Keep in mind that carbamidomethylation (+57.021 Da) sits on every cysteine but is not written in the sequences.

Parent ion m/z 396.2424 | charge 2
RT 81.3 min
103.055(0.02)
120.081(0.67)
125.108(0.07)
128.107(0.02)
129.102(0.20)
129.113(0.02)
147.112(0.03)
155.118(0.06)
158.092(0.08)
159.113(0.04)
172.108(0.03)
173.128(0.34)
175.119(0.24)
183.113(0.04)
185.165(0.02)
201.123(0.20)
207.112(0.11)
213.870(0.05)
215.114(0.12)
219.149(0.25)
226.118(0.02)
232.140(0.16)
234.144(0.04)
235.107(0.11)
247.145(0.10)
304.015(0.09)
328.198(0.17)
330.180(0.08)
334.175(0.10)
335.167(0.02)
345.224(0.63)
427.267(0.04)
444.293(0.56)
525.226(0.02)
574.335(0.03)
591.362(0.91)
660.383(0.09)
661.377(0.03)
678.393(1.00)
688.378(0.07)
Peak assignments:
  175.119 y1
  232.140 y2
  345.224 y3
  444.293 y4
  591.362 y5
  678.393 y6
  201.123 b2
  158.092 y1-NH3
  215.114 y2-NH3
  328.198 y3-NH3
  427.267 y4-NH3
  574.335 y5-NH3
  660.383 y6-H2O
  183.113 b2-H2O
  330.180 b3-H2O
  173.128 a2
  207.112 SF-CO internal
  219.149 FV-CO internal
  235.107 SF internal
  247.145 FV internal
  334.175 SFV internal
  120.081 imm F
  129.113 imm R
Call: LSFVLGR
Chance of being right: 99%
Molecular formula: C37H62N10O9
Theoretical neutral mass: 790.4701 Da
Precursor error: +0.2 ppm
Share of listed intensity explained: 88%
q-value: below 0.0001
From protein: Outer membrane protein (HCBAA847_0961, A0AAI8MM87)
Organism: Helicobacter cinaedi
Precursor neutral mass: 790.470 Da
Stretches of unproven order: none

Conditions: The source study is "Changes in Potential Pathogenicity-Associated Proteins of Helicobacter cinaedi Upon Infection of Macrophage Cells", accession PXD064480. Species sampled: Helicobacter cinaedi CCUG 18818 = ATCC BAA-847. Experimental condition: strain: ATCC BAA-847. Protease for the digest: trypsin. The peptides were measured on Q Exactive HF.